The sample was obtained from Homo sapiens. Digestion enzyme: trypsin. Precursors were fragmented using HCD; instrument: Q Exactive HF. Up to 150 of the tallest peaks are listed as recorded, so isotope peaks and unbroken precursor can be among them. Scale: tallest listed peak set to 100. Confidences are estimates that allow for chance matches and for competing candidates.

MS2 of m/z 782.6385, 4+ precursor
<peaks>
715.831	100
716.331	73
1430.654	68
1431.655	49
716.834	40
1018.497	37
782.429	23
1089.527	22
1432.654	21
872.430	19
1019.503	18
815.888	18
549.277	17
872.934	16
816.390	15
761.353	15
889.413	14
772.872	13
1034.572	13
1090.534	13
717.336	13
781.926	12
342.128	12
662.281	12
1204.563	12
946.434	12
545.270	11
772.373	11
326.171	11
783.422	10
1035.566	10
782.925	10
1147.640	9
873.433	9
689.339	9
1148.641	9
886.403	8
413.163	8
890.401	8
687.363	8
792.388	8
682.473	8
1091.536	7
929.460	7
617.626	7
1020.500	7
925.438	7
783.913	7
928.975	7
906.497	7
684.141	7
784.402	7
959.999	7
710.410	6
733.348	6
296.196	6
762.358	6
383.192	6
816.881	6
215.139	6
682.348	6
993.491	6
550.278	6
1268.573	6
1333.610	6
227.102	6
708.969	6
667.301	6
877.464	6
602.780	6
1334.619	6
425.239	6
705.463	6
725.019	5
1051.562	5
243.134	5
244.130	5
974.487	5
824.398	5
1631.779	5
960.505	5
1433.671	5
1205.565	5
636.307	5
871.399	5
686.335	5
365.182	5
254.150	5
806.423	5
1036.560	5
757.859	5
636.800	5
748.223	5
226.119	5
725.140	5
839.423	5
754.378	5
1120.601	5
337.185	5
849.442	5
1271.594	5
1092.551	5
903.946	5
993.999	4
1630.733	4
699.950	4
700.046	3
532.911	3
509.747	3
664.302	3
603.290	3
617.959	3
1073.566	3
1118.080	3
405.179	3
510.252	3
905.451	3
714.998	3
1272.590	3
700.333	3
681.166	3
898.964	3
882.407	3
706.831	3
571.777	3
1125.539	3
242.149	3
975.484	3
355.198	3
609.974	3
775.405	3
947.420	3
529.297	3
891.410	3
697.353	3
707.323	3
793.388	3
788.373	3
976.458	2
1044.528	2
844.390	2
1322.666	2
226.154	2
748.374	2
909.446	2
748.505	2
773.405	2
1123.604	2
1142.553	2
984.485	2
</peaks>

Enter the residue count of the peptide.
Its length is 27 residues.

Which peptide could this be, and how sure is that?
M[Oxidation]KEEQVQGPVELLSIPEDAPEKDWTSR
Reliability: 99%

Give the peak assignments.
549.277 = y4; 664.302 = y5; 792.388 = y6; 1018.497 = y8; 509.747 = y8 2+; 1089.527 = y9; 545.270 = y9 2+; 1204.563 = y10; 602.780 = y10 2+; 1333.610 = y11; 667.301 = y11 2+; 1430.654 = y12; 715.831 = y12 2+; 772.373 = y13 2+; 815.888 = y14 2+; 872.430 = y15 2+; 928.975 = y16 2+; 993.491 = y17 2+; 405.179 = b3; 662.281 = b5; 761.353 = b6; 889.413 = b7; 946.434 = b8; 1142.553 = b10; 571.777 = b10 2+; 1271.594 = b11; 636.307 = b11 2+; 849.442 = b15 2+; 706.831 = y12-H2O 2+; 707.323 = y12-NH3 2+; 984.485 = y17-H2O 2+; 697.353 = b6-CH4SO; 871.399 = b7-H2O; 1125.539 = b10-NH3; 215.139 = internal EL-CO; 227.102 = internal PE; 243.134 = internal EL; 244.130 = internal KD; 254.150 = internal GPV; 326.171 = internal PVE; 337.185 = internal PEK-H2O; 342.128 = internal PED; 355.198 = internal PEK; 383.192 = internal GPVE; 510.252 = y8 2+ M+1; 550.278 = y4 M+1; 716.331 = y12 2+ M+1; 716.834 = y12 2+ M+2; 717.336 = y12 2+ M+3; 762.358 = b6 M+1; 772.872 = y13 2+ M+1; 793.388 = y6 M+1; 816.390 = y14 2+ M+1; 872.934 = y15 2+ M+1; 873.433 = y15 2+ M+2; 993.999 = y17 2+ M+1; 1019.503 = y8 M+1; 1020.500 = y8 M+2; 1090.534 = y9 M+1; 1091.536 = y9 M+2; 1205.565 = y10 M+1; 1272.590 = b11 M+1; 1334.619 = y11 M+1; 1431.655 = y12 M+1; 1432.654 = y12 M+2

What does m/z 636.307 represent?
For m/z 636.307, the assignment is b11 2+: the first 11 residues (MKEEQVQGPVE), charge 2+.

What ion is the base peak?
m/z 715.831 is identified as y12 2+, representing the last 12 residues (PEDAPEKDWTSR), charge 2+.

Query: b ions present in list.
b3, b5, b6, b7, b8, b10, b11 and b15.

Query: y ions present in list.
y4, y5, y6, y8, y9, y10, y11, y12, y13, y14, y15, y16 and y17.